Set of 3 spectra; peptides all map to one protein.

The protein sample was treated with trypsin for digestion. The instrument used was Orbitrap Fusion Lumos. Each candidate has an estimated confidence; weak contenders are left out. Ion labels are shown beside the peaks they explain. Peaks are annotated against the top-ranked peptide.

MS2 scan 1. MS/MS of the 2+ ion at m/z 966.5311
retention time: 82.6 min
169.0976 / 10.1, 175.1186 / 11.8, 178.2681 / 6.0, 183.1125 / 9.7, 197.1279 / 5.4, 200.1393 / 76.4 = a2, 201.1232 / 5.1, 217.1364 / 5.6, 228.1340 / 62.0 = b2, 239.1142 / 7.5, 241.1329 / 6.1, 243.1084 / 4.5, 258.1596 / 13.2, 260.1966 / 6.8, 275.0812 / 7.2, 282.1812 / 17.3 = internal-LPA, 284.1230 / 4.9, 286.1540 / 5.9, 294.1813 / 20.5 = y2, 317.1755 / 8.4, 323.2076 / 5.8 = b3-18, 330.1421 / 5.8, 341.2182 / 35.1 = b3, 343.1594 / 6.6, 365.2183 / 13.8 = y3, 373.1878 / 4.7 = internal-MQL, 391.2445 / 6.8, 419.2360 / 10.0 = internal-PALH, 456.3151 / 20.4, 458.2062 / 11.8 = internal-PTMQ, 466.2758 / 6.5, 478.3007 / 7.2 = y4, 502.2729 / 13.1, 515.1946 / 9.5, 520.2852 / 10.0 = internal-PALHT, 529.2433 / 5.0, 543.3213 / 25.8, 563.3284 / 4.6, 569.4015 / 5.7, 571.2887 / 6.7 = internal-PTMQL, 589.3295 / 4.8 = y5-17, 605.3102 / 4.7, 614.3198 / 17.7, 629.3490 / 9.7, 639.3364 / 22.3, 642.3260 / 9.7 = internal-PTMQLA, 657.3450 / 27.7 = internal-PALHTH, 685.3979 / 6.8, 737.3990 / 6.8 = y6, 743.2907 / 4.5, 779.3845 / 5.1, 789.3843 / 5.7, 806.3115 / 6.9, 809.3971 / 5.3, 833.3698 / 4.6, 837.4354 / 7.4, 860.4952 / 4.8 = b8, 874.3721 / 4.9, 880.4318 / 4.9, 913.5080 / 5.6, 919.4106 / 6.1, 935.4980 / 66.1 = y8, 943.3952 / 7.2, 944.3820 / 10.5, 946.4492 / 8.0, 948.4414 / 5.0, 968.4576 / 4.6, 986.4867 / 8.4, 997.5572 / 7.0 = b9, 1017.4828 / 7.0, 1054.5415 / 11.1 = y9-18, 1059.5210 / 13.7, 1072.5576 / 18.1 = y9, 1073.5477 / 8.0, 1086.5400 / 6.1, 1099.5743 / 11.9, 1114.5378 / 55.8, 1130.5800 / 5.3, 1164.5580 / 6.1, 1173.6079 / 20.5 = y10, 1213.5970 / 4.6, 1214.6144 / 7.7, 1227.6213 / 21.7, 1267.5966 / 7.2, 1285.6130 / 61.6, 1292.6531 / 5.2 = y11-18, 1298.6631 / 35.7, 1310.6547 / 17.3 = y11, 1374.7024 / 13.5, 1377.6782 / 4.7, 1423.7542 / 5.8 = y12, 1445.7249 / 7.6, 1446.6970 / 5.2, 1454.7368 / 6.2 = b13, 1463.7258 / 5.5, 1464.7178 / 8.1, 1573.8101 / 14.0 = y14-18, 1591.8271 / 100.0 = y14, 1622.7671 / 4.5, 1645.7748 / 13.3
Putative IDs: {"NLLPALHTHPTMQLAFK": "99%"}

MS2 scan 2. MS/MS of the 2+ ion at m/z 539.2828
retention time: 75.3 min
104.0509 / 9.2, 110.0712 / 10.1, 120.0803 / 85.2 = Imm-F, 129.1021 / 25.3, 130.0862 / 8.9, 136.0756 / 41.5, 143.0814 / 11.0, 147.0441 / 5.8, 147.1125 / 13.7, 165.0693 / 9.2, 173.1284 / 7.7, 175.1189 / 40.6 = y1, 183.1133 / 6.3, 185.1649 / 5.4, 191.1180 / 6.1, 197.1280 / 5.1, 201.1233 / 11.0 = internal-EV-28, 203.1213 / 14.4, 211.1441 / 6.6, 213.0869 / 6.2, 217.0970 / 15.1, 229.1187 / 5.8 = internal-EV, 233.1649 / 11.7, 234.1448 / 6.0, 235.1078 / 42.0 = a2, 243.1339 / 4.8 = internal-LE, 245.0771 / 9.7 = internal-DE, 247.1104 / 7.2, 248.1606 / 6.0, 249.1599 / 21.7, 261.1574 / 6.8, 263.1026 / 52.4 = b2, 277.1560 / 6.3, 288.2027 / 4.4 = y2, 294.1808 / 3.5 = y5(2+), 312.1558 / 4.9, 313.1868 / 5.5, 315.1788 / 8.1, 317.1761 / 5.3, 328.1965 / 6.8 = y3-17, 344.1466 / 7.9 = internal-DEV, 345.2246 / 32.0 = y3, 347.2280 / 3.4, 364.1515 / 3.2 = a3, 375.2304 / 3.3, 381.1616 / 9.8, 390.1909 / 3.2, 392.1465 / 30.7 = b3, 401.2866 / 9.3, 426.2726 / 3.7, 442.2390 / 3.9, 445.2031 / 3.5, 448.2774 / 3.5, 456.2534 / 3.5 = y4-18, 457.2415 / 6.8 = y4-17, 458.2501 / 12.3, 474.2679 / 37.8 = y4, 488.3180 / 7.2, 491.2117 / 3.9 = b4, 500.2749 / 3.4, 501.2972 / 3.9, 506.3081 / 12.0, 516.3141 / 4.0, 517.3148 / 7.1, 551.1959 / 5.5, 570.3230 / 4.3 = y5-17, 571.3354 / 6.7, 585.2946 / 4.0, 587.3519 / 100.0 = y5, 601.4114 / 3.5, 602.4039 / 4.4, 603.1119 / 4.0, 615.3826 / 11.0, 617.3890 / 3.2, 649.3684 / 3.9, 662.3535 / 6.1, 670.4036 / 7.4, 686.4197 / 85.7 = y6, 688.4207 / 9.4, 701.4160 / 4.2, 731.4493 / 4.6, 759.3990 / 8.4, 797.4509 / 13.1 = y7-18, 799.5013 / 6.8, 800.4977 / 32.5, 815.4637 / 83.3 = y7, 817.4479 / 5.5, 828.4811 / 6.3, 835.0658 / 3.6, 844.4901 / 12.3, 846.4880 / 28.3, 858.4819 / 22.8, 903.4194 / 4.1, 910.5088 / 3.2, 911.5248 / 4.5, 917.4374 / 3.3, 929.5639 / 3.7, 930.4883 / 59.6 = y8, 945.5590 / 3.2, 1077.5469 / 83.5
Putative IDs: {"FDEVLEGLR": "99%"}

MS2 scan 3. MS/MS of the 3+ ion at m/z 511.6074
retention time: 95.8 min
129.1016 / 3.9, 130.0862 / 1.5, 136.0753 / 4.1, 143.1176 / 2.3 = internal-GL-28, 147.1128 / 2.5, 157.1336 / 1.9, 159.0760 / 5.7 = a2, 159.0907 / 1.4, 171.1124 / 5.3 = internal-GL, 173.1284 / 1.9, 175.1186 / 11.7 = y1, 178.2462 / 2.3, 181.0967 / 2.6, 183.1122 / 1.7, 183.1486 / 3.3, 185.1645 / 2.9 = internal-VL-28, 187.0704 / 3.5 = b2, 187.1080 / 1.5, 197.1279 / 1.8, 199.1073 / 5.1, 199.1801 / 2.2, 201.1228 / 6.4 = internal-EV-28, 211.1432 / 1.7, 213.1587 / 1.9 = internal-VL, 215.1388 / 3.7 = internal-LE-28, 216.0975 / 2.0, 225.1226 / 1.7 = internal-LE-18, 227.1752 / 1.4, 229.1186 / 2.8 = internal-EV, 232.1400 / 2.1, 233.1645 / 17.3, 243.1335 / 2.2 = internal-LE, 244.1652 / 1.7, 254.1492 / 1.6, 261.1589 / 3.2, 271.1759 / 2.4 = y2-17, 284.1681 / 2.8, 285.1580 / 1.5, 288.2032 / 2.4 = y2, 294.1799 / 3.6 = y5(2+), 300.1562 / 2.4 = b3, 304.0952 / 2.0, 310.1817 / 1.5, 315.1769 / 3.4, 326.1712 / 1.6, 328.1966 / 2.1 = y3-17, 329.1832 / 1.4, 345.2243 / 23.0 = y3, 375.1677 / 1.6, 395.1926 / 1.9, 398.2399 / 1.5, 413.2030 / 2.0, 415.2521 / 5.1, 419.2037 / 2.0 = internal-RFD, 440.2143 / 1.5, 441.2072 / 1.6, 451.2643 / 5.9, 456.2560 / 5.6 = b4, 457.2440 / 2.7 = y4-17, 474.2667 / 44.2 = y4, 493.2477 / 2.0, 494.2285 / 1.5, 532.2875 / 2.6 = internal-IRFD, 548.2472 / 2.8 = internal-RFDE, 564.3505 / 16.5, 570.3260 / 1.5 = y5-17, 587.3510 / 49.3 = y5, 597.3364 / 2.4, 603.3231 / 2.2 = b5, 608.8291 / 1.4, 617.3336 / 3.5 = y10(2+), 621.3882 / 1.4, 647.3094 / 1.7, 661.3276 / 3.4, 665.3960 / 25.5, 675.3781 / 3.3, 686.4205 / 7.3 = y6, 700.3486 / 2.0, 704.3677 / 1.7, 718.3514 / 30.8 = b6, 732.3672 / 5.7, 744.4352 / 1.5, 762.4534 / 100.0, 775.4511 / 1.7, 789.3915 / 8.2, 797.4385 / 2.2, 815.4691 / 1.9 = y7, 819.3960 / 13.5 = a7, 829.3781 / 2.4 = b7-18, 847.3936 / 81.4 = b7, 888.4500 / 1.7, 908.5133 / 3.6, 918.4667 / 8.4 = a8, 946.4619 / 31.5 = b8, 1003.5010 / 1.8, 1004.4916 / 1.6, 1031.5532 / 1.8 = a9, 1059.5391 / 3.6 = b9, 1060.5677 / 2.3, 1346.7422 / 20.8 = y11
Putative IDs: {"DAIRFDEVLEGLR": "99%"}

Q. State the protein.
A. Uncharacterized protein (g.21069, A0A1B6ENF8, Cuerna arida).

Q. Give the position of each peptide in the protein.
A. NLLPALHTHPTMQLAFK (68-84), DAIRFDEVLEGLR (178-190), FDEVLEGLR (182-190).

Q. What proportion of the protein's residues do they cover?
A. 30 out of 558 residues (5%).